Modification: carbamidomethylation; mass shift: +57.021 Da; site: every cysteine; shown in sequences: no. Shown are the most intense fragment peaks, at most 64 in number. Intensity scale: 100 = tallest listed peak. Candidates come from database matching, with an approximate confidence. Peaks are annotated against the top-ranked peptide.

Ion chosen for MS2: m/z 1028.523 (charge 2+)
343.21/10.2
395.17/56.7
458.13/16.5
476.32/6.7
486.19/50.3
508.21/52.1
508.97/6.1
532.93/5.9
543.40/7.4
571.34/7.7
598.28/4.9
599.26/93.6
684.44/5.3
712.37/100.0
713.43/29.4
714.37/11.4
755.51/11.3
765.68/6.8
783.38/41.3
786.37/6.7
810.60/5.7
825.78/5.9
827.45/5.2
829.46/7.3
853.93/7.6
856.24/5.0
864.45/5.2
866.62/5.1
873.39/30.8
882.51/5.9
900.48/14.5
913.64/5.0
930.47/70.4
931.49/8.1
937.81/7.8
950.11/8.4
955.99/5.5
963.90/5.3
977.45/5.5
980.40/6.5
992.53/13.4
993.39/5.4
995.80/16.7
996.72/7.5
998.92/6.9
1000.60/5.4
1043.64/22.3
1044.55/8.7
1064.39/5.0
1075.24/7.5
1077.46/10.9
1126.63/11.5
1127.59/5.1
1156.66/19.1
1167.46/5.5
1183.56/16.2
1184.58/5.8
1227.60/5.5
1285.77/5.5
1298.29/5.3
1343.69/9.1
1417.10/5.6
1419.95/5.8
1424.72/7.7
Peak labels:
  598.28 y(5)-H2O
  713.43 y(6)
  714.37 y(6) isotope
  829.46 b(8)
  873.39 y(7)
  882.51 b(9)-H2O
  900.48 b(9)
  930.47 y(8)
  931.49 y(8) isotope
  1043.64 y(9)
  1044.55 y(9) isotope
  1126.63 b(11)
  1127.59 b(11) isotope
  1156.66 y(10)
  1183.56 b(12)
  1184.58 b(12) isotope
  1227.60 y(11)
  1343.69 b(13)
Proposed sequence: ADTVEELAALIGCPVENVR [good]
Mods: only the fixed ones
Calculated monoisotopic mass: 2055.0307 Da
Bonds covered: 6 of 18
Neutral mass: 2055.031 Da
Residues whose order the peaks leave open: A1-A8, P14-R19

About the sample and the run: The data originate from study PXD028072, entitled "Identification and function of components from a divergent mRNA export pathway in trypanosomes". Sample organism: Trypanosoma cruzi Dm28c. Experimental condition: strain: Dm28c; treatment: pull-down bait TcSub2. Proteins were cut into peptides with trypsin. Instrument: LTQ Orbitrap XL ETD. Fragments were measured at unit resolution, so match them within 0.5 m/z.